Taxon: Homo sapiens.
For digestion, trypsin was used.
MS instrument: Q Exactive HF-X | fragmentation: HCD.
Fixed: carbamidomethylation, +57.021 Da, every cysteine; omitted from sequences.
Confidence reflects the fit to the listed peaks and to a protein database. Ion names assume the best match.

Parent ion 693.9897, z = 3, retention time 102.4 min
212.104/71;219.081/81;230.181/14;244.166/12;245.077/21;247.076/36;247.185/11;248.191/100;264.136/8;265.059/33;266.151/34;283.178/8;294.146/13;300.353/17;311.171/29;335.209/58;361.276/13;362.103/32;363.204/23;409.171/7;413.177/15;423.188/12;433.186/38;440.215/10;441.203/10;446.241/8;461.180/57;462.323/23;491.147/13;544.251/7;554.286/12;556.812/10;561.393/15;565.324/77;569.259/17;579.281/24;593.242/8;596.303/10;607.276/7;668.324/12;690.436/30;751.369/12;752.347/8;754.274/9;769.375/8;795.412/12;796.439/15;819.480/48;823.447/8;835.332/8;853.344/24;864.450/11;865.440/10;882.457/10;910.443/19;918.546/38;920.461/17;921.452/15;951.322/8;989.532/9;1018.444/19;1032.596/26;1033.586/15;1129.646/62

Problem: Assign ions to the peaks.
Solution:
y2 +PK(+4) 248.191
y3 +L 361.276
y4 +T 462.323
y5 +V 561.393
y6 +E 690.436
y7 +E 819.480
y8 +V 918.546
y9 +N 1032.596
y10 +P 1129.646
y10²⁺ 565.324
y14²⁺ 795.412
b2 +DM 247.076
b3 +D 362.103
b4 +E 491.147
b8 951.322
y2-H2O 230.181
y10-NH3²⁺ 556.812
b7-H3PO4 754.274
b8-H3PO4 853.344
a2 219.081
int. PN 212.104
int. DE 245.077
int. PS(ph) 265.059
int. VPN 311.171
int. PNVE 440.215
int. PS(ph)PV 461.180
int. PNVEE 569.259
int. PNVEEV 668.324

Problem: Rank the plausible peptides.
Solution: DMDEPS(ph)PVPNVEEVTLPK(+4) (very strong)

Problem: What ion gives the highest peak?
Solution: The signal at m/z 248.191 is annotated y2: the last 2 residues (PK), charge 1+.